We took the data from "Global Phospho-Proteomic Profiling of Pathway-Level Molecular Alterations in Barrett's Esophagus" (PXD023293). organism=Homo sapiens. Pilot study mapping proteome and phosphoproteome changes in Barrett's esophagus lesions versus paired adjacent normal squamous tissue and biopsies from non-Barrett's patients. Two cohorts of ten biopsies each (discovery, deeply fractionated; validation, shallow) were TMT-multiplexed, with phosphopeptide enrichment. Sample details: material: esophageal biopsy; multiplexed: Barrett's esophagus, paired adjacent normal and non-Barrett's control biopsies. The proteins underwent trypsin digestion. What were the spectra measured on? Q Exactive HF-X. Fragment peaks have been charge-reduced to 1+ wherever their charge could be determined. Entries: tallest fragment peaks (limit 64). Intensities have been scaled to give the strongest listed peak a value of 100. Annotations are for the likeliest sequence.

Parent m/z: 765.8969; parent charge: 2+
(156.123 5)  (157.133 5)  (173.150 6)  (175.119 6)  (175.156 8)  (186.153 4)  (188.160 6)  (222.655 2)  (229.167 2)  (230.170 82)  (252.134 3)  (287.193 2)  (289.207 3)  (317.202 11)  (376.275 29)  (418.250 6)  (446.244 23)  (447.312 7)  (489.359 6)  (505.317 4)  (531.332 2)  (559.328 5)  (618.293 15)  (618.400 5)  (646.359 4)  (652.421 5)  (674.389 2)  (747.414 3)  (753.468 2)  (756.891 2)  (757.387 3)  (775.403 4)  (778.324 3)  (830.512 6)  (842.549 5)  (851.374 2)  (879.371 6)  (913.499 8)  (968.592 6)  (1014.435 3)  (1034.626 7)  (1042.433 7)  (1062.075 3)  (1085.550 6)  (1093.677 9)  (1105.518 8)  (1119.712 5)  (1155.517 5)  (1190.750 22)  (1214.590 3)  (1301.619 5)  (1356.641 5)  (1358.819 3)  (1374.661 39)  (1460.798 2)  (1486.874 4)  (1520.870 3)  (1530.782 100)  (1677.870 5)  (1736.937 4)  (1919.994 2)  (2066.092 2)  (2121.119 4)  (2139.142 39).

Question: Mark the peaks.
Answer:
1530.782 parent
230.170 tag ion
376.275 y1
446.244 b2
618.293 b4
317.202 b1
913.499 y5
1042.433 b7
489.359 y2
879.371 b6
1085.550 y7
418.250 a2
1155.517 b8
652.421 y3
778.324 b5
1214.590 y8
757.387 parent-NH3²⁺
289.207 a1
1014.435 a7
753.468 y4
756.891 parent-H2O²⁺
851.374 a6

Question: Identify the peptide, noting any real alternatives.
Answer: (+229.16)-SEGDC(+57.02)TYLK(+229.16), 99%